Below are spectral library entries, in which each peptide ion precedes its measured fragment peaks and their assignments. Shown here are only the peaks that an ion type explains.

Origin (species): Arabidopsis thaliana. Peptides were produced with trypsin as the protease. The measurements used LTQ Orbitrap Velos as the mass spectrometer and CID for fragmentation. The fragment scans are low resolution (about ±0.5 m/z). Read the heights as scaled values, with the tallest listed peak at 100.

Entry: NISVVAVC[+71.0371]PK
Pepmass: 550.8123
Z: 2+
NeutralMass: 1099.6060
m_z: [200.06, 226.11, 228.00, 297.10, 396.23, 414.27, 418.19, 419.23, 517.33, 584.42, 588.34, 589.34, 683.49, 687.42, 688.40, 786.59, 856.42, 857.39, 858.41, 873.46, 874.46]
h: [29.8, 10.6, 22.7, 27.0, 39.6, 23.8, 40.4, 11.6, 40.9, 14.9, 44.4, 16.9, 22.3, 84.5, 40.3, 21.4, 11.7, 41.4, 22.1, 100.0, 46.0]
ion: ["a(2)", "y(2)-18", "b(2)", "b(3)-18", "b(4)-18", "b(4)", "y(3)", "y(3)+i", "y(4)", "b(6)", "y(5)", "y(5)+i", "b(7)", "y(6)", "y(6)+i", "y(7)", "y(8)-17", "b(8)", "b(8)+i", "y(8)", "y(8)+i"]
Confidence: 90%

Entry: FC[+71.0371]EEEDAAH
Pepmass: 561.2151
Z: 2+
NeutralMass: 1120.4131
m_z: [227.17, 294.15, 298.17, 304.13, 322.16, 413.20, 414.09, 433.23, 451.21, 487.84, 524.35, 525.52, 580.31, 653.34, 671.31, 672.41, 782.37, 783.40, 800.37, 801.35, 824.35, 966.38, 967.52, 974.43, 975.48]
h: [2.5, 23.6, 5.0, 2.4, 23.9, 8.7, 2.2, 2.1, 5.9, 43.5, 10.8, 4.8, 2.6, 7.6, 38.7, 5.8, 21.4, 4.8, 100.0, 29.4, 2.8, 6.1, 2.4, 9.0, 3.8]
ion: ["y(2)", "a(2)", "y(3)", "b(2)-18", "b(2)", "y(4)", "y(4)+i", "b(3)-18", "b(3)", "y(8)(2+)", "y(5)-18", "y(5)-18+i", "b(4)", "y(6)-18", "y(6)", "y(6)+i", "y(7)-18", "y(7)-18+i", "y(7)", "y(7)+i", "b(6)", "b(8)", "b(8)+i", "y(8)", "y(8)+i"]
Confidence: 90%